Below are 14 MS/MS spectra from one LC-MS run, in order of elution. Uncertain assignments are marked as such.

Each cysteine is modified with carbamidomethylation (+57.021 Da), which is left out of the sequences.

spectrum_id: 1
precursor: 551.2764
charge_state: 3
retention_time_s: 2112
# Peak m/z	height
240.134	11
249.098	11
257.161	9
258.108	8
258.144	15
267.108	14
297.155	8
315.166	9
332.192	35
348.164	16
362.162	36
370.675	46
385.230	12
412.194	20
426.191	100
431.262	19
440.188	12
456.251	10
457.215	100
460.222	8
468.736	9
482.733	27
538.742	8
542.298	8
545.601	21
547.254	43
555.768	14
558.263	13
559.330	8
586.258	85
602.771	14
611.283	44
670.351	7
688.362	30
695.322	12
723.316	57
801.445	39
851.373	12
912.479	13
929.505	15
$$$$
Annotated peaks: 426.191 (b7^2); 457.215 (b4); 586.258 (b5); 723.316 (b6); 611.283 (b10^2); 547.254 (b9^2); 801.445 (y7); 362.162 (b6^2); 332.192 (y3); 688.362 (y6); 482.733 (b8^2); 545.601 (p-NH3^3); 431.262 (y4); 929.505 (y8); 258.144 (y2-NH3); 602.771 (b10-NH3^2); 267.108 (EH internal); 558.263 (a5); 912.479 (y8-NH3); 851.373 (b7); 440.188 (b4-NH3); 695.322 (a6); 249.098 (EH-H2O internal); 456.251 (y8-H2O^2); 257.161 (y2-H2O); 315.166 (y3-NH3); 258.108 (EQ internal); 542.298 (y5-NH3); 538.742 (b9-NH3^2); 670.351 (y6-H2O)
Candidate: RANDEHQIEQVGQK
Confidence in the match: 99%
Not ruled out: none
Mods: none | Error: -0.0 ppm | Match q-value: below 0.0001 | From protein: Ketol-acid reductoisomerase (NADP(+)) (ilvC, Q5LTP7) | Taxon: Ruegeria pomeroyi

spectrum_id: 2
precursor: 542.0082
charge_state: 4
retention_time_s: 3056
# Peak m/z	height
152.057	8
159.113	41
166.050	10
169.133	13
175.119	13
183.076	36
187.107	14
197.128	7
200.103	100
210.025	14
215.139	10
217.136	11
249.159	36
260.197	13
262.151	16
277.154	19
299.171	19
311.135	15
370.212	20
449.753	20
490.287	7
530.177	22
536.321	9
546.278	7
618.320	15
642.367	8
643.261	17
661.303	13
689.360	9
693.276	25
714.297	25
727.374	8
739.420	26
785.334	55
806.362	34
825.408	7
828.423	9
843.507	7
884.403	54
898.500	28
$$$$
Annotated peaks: 262.151 (y2); 618.320 (y6); 175.119 (y1); 661.303 (b14-H2O^2); 689.360 (y7)
Candidate: GPNHSVVTACSTGAHAIGDASR
Confidence in the match: 60%
Not ruled out: none

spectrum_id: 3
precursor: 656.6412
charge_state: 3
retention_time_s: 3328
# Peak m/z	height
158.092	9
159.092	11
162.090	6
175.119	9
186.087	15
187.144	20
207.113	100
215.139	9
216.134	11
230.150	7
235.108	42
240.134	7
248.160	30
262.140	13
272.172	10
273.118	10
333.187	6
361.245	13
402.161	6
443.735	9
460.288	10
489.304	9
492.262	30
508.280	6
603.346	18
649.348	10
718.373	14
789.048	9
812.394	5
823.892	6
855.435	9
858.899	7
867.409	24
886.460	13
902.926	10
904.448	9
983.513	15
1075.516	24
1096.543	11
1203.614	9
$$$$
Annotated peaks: 207.113 (a2); 235.108 (b2); 248.160 (y2); 1075.516 (y10); 867.409 (y16^2); 187.144 (LT-CO internal); 603.346 (y6); 186.087 (GQ internal); 718.373 (y7); 361.245 (y3); 159.092 (Imm-W); 273.118 (SGQ internal); 902.926 (y17^2); 904.448 (y8); 1203.614 (y11); 489.304 (y5); 158.092 (GQ-CO internal); 215.139 (LT internal); 858.899 (y16-NH3^2); 230.150 (y2-H2O); 823.892 (y15^2); 402.161 (SGQE internal)
Candidate: YASGQEEKGNWDNGALTK
Confidence in the match: 99%
Not ruled out: none
Mods: none | Error: -0.2 ppm | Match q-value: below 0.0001 | From protein: MORN repeat protein (SPO0425, Q5LWB7) | Taxon: Ruegeria pomeroyi

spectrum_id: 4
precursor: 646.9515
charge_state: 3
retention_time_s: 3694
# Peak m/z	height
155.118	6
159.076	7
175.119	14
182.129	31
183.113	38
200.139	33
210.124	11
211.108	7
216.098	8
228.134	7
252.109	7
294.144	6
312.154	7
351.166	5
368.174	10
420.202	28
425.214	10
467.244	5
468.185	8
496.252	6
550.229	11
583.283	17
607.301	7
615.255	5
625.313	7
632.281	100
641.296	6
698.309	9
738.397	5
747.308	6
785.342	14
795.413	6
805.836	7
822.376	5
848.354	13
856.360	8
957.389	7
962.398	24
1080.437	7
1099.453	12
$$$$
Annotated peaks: 632.281 (y5); 200.139 (a2); 420.202 (y3); 962.398 (y8); 175.119 (y1); 848.354 (y7); 1099.453 (y9); 550.229 (y9^2); 210.124 (b2-H2O); 425.214 (b5-H2O); 468.185 (HNTD internal); 216.098 (NT internal); 856.360 (y15^2); 312.154 (b3-NH3); 252.109 (HN internal); 805.836 (y14^2); 228.134 (b2); 211.108 (b2-NH3); 159.076 (TG internal); 747.308 (y6); 615.255 (y5-NH3); 822.376 (b8-H2O)
Candidate: QVTGGFSYHNTDPDNMR
Confidence in the match: 99%
Not ruled out: none
Mods: none | Error: +0.0 ppm | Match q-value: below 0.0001 | From protein: Oxidoreductase, Gfo/Idh/MocA family (SPO0865, Q5LV37) | Taxon: Ruegeria pomeroyi
Likely interfering peptide: MVHVSAIGADGDSDSAYSR, 3+, precursor 646.63. Ions: 368.174 (b3); 467.244 (b4); 496.252 (y4); 583.283 (y5); 625.313 (b6); 698.309 (y6); 738.397 (b7); 785.342 (y7); 795.413 (b8); 957.389 (y9)

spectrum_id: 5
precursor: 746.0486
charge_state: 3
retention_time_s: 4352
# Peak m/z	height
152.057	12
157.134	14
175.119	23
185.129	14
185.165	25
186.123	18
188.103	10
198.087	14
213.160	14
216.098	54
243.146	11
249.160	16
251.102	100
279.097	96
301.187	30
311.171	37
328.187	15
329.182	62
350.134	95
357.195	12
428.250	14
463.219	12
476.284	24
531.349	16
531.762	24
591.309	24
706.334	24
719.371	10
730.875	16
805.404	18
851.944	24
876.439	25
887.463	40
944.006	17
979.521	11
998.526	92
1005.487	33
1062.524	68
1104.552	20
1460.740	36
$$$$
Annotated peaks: 251.102 (a2); 279.097 (b2); 350.134 (b3); 887.463 (y17^2); 1460.740 (y13); 1005.487 (y9); 876.439 (y8); 591.309 (y5); 851.944 (y16^2); 476.284 (y4); 706.334 (y6); 175.119 (y1); 1104.552 (y10); 186.123 (GK internal); 805.404 (y7); 944.006 (y18^2); 730.875 (y13^2); 428.250 (KVEA internal); 185.129 (AL internal); 157.134 (AL-CO internal); 463.219 (b4); 357.195 (KPM internal); 979.521 (y19^2); 243.146 (GGK internal)
Candidate: DYALAGGKPMKVEAVDDTTVR
Confidence in the match: 99%
Not ruled out: none
Mods: none | Error: +1.5 ppm | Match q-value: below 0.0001 | From protein: Oligopeptide ABC transporter, periplasmic oligopeptide-binding protein (SPO0706, Q5LVJ5) | Taxon: Ruegeria pomeroyi

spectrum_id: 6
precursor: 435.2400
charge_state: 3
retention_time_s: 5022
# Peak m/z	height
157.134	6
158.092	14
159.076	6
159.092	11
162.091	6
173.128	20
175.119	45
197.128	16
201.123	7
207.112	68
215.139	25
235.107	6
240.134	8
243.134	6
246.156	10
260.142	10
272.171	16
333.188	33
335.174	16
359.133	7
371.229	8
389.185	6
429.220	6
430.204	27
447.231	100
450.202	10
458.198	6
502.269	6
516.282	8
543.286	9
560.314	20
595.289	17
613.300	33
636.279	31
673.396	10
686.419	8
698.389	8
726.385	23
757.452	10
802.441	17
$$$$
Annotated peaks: 447.231 (y4); 175.119 (y1); 613.300 (b5-H2O); 333.188 (y3); 430.204 (y4-NH3); 215.139 (a2); 726.385 (b6-H2O); 560.314 (y5); 802.441 (y7); 158.092 (y1-NH3); 260.142 (MK internal); 673.396 (y6); 246.156 (y2); 543.286 (y5-NH3); 371.229 (KEL internal); 243.134 (b2); 159.076 (SA internal); 502.269 (b4); 429.220 (y4-H2O); 389.185 (MKE internal)
Candidate: ELMKELLNSAR
Confidence in the match: 99%
Not ruled out: none
Mods: none | Error: +1.2 ppm | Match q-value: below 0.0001 | From protein: Rhamnosyl transferase (SPO3502, Q5LMR1) | Taxon: Ruegeria pomeroyi

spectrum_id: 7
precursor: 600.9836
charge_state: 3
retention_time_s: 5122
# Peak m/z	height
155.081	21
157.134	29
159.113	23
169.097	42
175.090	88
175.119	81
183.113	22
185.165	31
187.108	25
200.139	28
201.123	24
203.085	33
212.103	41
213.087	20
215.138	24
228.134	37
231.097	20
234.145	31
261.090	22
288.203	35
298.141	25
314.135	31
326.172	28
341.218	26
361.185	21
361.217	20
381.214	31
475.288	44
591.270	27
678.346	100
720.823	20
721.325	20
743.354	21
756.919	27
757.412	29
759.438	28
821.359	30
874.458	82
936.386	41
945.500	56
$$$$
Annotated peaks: 874.458 (y9); 945.500 (y10); 475.288 (y5); 759.438 (y8); 201.123 (y4-NH3^2); 743.354 (b7)
Candidate: AALTEEQLADGNLGSALK
Confidence in the match: 90%
Not ruled out: none
Mods: none | Error: +1.4 ppm | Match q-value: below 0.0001 | From protein: Polyribonucleotide nucleotidyltransferase (pnp, Q5LN23) | Taxon: Ruegeria pomeroyi
Likely interfering peptide: QVIPTDPLDTEDDSVR, 3+, precursor 600.63. Ions: 175.119 (y1); 228.134 (b2); 341.218 (b3); 361.217 (y3); 591.270 (y5); 821.359 (y7); 936.386 (y8)

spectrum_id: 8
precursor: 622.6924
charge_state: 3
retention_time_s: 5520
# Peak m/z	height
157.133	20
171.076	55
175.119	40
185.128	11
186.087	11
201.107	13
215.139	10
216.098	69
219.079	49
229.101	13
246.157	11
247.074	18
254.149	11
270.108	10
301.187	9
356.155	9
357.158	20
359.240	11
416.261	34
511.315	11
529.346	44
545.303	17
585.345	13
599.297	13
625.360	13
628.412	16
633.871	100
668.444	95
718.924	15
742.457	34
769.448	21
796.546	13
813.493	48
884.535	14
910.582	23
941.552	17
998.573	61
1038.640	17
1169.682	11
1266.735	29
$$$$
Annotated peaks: 633.871 (y11^2); 668.444 (y6); 216.098 (b3); 175.119 (y1); 1266.735 (y11); 910.582 (y8); 769.448 (y14^2); 157.133 (AL-CO internal); 357.158 (PMQ internal); 1038.640 (y9); 718.924 (y13^2); 599.297 (PMQNK internal); 796.546 (y7); 229.101 (PM internal); 625.360 (y11-NH3^2); 585.345 (y10^2); 201.107 (PM-CO internal); 185.128 (AL internal); 1169.682 (y10); 511.315 (y9-NH3^2); 215.139 (LT internal)
Candidate: SGALTGLPMQNKPGLILR
Confidence in the match: 99%
Not ruled out: none
Mods: none | Error: -0.2 ppm | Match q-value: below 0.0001 | From protein: Fructosyl-amino acid oxidase, putative (SPO1303, Q5LTV9) | Taxon: Ruegeria pomeroyi

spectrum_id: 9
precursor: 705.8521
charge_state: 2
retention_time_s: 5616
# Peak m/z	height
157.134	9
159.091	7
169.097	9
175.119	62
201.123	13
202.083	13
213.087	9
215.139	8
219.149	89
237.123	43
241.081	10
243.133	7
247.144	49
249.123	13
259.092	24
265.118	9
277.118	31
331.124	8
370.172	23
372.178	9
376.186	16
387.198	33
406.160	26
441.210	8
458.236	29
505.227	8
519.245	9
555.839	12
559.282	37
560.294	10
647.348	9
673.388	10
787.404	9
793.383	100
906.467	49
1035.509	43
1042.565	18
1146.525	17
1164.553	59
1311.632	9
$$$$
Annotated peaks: 793.383 (y7); 219.149 (a2); 175.119 (y1); 1164.553 (y10); 247.144 (b2); 906.467 (y8); 1035.509 (y9); 559.282 (y5); 387.198 (y3); 277.118 (FE internal); 458.236 (y4); 406.160 (FEE internal); 259.092 (EE internal); 370.172 (y3-NH3); 376.186 (b3); 249.123 (FT internal); 201.123 (LS internal); 241.081 (EE-H2O internal); 213.087 (PD internal); 169.097 (AP internal); 372.178 (EEL internal); 1311.632 (y11); 519.245 (FEEL internal); 505.227 (b4); 215.139 (EL-CO internal); 441.210 (y4-NH3); 243.133 (EL internal)
Candidate: VFEELSFTAPDR
Confidence in the match: 90%
Not ruled out: none
Mods: none | Error: +4.9 ppm | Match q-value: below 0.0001 | From protein: ATP-dependent protease ATPase subunit HslU (hslU, Q5LLP0) | Taxon: Ruegeria pomeroyi

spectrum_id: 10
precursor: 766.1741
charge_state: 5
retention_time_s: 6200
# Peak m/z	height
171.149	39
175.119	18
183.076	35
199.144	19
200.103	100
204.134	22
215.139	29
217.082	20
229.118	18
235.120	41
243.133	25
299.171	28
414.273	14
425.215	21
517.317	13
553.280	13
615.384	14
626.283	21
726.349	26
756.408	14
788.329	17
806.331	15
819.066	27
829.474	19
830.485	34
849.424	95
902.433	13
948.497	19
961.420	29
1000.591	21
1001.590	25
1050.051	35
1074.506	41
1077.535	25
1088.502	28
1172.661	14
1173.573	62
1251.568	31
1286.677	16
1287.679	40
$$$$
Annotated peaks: 200.103 (b2); 183.076 (b2-NH3); 1251.568 (y11); 299.171 (b3); 1088.502 (y10); 819.066 (y24^3); 204.134 (y2); 626.283 (y11^2); 902.433 (y8)
Candidate: AQVLSGLRSDETDPHSIAGAALSEAVYGEHPYATEGK
Confidence in the match: 60%
Not ruled out: none

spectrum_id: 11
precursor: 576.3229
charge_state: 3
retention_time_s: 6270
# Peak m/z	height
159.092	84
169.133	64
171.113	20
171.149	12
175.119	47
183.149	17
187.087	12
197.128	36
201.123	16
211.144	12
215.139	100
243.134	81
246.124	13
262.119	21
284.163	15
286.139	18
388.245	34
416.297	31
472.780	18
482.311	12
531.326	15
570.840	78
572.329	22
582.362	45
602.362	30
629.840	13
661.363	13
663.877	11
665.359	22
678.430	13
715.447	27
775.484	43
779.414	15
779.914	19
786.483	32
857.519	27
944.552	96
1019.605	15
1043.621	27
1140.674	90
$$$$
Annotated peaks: 215.139 (a2); 944.552 (y9); 1140.674 (y11); 159.092 (Imm-W); 243.134 (b2); 570.840 (y11^2); 169.133 (PV-CO internal); 175.119 (y1); 197.128 (PV internal); 786.483 (y7); 416.297 (y3); 602.362 (y5); 1043.621 (y10); 857.519 (y8); 715.447 (y6); 472.780 (y9^2); 531.326 (y4); 663.877 (y12^2)
Candidate: LEASWPVSAALADKLR
Confidence in the match: 99%
Not ruled out: none
Mods: none | Error: +3.2 ppm | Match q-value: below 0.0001 | From protein: Glycosyl transferase family 28 C-terminal domain-containing protein (SPO0551, Q5LVZ3) | Taxon: Ruegeria pomeroyi

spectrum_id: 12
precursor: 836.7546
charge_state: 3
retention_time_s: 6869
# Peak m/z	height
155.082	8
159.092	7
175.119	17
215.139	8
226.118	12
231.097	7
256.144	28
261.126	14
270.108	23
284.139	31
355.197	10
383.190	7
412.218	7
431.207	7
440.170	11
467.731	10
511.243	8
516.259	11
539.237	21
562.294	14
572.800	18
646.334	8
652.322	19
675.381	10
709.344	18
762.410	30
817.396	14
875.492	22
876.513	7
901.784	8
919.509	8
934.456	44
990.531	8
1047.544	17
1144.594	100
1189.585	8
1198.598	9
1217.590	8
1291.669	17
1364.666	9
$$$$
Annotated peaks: 1144.594 (y11); 934.456 (b9); 284.139 (PW internal); 762.410 (y7); 256.144 (PW-CO internal); 270.108 (PGD internal); 875.492 (y8); 539.237 (b5); 652.322 (b6); 572.800 (y11^2); 709.344 (b7); 1291.669 (y12); 175.119 (y1); 1047.544 (y10); 562.294 (y5); 226.118 (PQ internal); 440.170 (b4); 516.259 (b10^2); 467.731 (b9^2); 675.381 (y6); 1364.666 (b12); 990.531 (y9); 1217.590 (b11); 646.334 (y12^2); 511.243 (a5); 155.082 (GP internal); 159.092 (Imm-W); 383.190 (PGDI internal); 431.207 (PWF internal)
Candidate: NGMHVLGPQPWFPGDISLSAQTR
Confidence in the match: 99%
Not ruled out: none
Mods: none | Error: +1.6 ppm | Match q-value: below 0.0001 | From protein: Tyrosinase domain protein (SPO1405, Q5LTK9) | Taxon: Ruegeria pomeroyi

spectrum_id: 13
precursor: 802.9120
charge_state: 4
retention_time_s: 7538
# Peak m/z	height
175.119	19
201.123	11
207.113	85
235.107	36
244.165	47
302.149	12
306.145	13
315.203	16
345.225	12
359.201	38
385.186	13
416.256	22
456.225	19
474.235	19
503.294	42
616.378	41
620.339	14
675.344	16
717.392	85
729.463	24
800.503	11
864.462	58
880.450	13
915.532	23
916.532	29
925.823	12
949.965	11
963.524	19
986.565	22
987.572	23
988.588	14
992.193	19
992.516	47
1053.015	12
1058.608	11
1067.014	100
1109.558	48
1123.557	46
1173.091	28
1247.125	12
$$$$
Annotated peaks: 1067.014 (b20^2); 207.113 (a2); 717.392 (y7); 864.462 (y8); 244.165 (y2); 1123.557 (b21^2); 359.201 (y7^2); 235.107 (b2); 1173.091 (b22^2); 963.524 (y9); 474.235 (PGFTA internal); 315.203 (y3); 620.339 (y6); 306.145 (b3); 302.149 (FPG internal); 1058.608 (y10-H2O); 201.123 (LS internal)
Candidate: SFAEAAELDRTEAVRDLSGNIVFPGFTAPK
Confidence in the match: 90%
Not ruled out: none
Mods: none | Error: -0.4 ppm | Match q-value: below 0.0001 | From protein: Xylulose kinase (xylB, Q5LV47) | Taxon: Ruegeria pomeroyi
Likely interfering peptide: VKSDSSPVTEADEAADALISAGLR, 3+, precursor 801.41. Ions: 175.119 (y1); 345.225 (y3); 503.294 (y5); 616.378 (y6); 729.463 (y7); 800.503 (y8); 986.565 (y10)

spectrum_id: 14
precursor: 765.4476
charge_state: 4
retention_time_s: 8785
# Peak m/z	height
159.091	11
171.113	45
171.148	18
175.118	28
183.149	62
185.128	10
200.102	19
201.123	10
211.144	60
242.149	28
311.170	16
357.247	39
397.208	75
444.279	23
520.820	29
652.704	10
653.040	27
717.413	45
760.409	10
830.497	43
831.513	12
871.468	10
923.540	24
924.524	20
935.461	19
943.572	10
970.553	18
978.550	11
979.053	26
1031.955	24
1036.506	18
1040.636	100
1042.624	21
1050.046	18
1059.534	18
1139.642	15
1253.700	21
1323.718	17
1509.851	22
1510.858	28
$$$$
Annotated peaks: 1040.636 (y10); 397.208 (PLAD internal); 717.413 (y7); 171.113 (b2); 830.497 (y8); 357.247 (y3); 520.820 (y10^2); 242.149 (b3); 1510.858 (b16 iso1); 923.540 (b10); 444.279 (y4); 1509.851 (b16); 943.572 (y9)
Candidate: VAAAQAAALRPFLAGTPLADLPLLSSVSPLK
Confidence in the match: 90%
Not ruled out: none
Mods: none | Error: +0.7 ppm | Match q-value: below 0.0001 | From protein: 2`,3`-cyclic-nucleotide 2`-phosphodiesterase, putative (SPO3542, Q5LMM1) | Taxon: Ruegeria pomeroyi

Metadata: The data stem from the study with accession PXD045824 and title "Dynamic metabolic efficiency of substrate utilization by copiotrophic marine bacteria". Species in the dataset: Alteromonas macleodii and Ruegeria pomeroyi DSS-3. The sample: strain: DSS-3; material: cells; medium: glucose + acetate. Cleaved with trypsin. The peptides were measured on Orbitrap Fusion.